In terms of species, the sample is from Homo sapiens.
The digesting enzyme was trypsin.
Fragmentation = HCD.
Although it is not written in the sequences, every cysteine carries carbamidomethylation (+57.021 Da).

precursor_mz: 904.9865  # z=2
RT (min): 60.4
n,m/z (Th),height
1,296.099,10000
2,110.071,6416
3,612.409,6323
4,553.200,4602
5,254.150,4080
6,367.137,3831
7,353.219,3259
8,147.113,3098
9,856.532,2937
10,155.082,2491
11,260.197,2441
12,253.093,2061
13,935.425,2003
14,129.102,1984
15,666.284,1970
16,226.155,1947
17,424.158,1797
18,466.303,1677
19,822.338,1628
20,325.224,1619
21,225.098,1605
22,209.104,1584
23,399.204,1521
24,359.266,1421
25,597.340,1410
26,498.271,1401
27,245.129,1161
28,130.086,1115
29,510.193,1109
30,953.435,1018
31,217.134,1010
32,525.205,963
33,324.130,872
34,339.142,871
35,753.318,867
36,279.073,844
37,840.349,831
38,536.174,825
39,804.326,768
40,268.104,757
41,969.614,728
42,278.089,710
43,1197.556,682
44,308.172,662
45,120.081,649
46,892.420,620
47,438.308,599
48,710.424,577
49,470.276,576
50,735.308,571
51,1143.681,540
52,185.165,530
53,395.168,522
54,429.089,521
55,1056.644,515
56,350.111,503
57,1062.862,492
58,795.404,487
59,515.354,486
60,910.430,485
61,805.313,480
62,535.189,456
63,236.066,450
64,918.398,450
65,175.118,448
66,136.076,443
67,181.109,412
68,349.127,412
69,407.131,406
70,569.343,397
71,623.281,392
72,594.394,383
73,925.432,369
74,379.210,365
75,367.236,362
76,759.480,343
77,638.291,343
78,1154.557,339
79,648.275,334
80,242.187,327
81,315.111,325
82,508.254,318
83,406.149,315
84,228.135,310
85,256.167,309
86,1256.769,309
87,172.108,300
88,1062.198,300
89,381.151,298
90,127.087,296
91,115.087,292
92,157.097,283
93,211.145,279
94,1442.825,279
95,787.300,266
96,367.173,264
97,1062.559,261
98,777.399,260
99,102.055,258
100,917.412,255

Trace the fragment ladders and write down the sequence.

Precursor record: m/z 904.9865 | charge 2+ | neutral mass 1807.958 Da.

The y series is read from the C-terminus and starts from water plus a proton (19.018):
y1 147.113: +128.095 = K
y2 260.197: +113.084 = L/I
y3 359.266: +99.069 = V
y 515.354: +156.088 = a mass that would fit R, or G + V
y 612.409: +97.055 = P
y 759.480: +147.071 = F
y 856.532: +97.052 = P
y 969.614: +113.082 = L/I
y 1056.644: +87.030 = S
y 1143.681: +87.037 = S
y 1256.769: +113.088 = L/I
y 1442.825: +186.056 = a mass that would fit A + D, or E + G
From the last y ion up to MH+: 366.14 = residues not identified by this step

b series, read from the N-terminus, beginning at a proton (1.007):
b 296.099: +295.092 = residues not identified by this step
b 367.137: +71.038 = A
b 424.158: +57.021 = G
b 553.200: +129.042 = E
b 666.284: +113.084 = L/I
b 753.318: +87.034 = S
b 840.349: +87.031 = S
b 953.435: +113.086 = L/I
b 1197.556: +244.121 = a mass that would fit F + P, or L/I + M

Combined: {295.092}AGELSSLPFP{156.088}VLK. These steps give only the mass of each gap. L = Leu or Ile.

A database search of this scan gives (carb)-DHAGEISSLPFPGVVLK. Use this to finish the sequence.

295.092 = (carb)-DH (calculated 295.092)
156.088 = GV (calculated 156.090)
Peptide mass: 1807.947 Da (calculated).

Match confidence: high
Ions assigned: {"y1 +K": 147.113, "y2 +L": 260.197, "y3 +V": 359.266, "y5 +GV": 515.354, "y6 +P": 612.409, "y7 +F": 759.480, "y8 +P": 856.532, "y9 +L": 969.614, "y10 +S": 1056.644, "y11 +S": 1143.681, "y12 +I": 1256.769, "y14 +GE": 1442.825, "b2 +(carb)-DH": 296.099, "b3 +A": 367.137, "b4 +G": 424.158, "b5 +E": 553.200, "b6 +I": 666.284, "b7 +S": 753.318, "b8 +S": 840.349, "b9 +L": 953.435, "b11 +PF": 1197.556, "y1-H2O": 129.102, "y1-NH3": 130.086, "y2-H2O": 242.187, "b2-H2O": 278.089, "b3-H2O": 349.127, "b4-H2O": 406.149, "b5-H2O": 535.189, "b6-H2O": 648.275, "b7-H2O": 735.308, "b8-H2O": 822.338, "b9-H2O": 935.425, "a2": 268.104, "a3": 339.142, "a5": 525.205, "a6": 638.291, "a9": 925.432, "int. PG-CO": 127.087, "int. PG": 155.082, "int. GV": 157.097, "int. HA-CO": 181.109, "int. HA": 209.104, "int. LP": 211.145, "int. PF-CO": 217.134, "int. PF": 245.129, "int. PGV": 254.150, "int. GVV": 256.167, "int. PGVV": 353.219, "int. HAGE": 395.168, "int. PFPG": 399.204, "int. PGVVL": 466.303, "int. PFPGV": 498.271, "int. PFPGVV": 597.340, "imm. E": 102.055, "imm. H": 110.071, "imm. F": 120.081}